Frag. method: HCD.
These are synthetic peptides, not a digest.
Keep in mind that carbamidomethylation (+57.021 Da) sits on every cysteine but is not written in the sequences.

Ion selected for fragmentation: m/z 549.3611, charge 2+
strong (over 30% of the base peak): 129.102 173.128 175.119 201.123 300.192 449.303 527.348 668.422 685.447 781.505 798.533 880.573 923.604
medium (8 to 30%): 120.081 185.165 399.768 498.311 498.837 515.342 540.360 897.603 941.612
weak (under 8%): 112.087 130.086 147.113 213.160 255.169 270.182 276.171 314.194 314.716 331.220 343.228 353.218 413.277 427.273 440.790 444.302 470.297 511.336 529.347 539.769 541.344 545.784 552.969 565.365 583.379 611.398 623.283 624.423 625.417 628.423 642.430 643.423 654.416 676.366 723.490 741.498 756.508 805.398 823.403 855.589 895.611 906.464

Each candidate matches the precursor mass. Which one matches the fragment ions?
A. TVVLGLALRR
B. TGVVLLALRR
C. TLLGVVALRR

Answer: A
Matches among the b and y ions: 20 for A, 12 for B and 8 for C.

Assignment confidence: 99%
Ion assignments: R-NH3 immonium = 112.087 | a2 = 173.128 | y1 = 175.119 | int(VL-CO) = 185.165 | b2 = 201.123 | int(VL) = 213.160 | int(VLG) = 270.182 | b3 = 300.192 | y2-NH3 = 314.194 | y5++ = 314.716 | y2 = 331.220 | y6++ = 343.228 | y7++ = 399.768 | b4 = 413.277 | y3-NH3 = 427.273 | y8-NH3++ = 440.790 | y3 = 444.302 | y8++ = 449.303 | b5 = 470.297 | y4-NH3 = 498.311 | y9++ = 498.837 | y4 = 515.342 | prec-H2O++ = 540.360 | b6-H2O = 565.365 | b6 = 583.379 | y5-NH3 = 611.398 | y5 = 628.423 | b7 = 654.416 | y6-NH3 = 668.422 | y6 = 685.447 | y7-NH3 = 781.505 | y7 = 798.533 | y8-NH3 = 880.573 | a9 = 895.611 | y8 = 897.603 | b9 = 923.604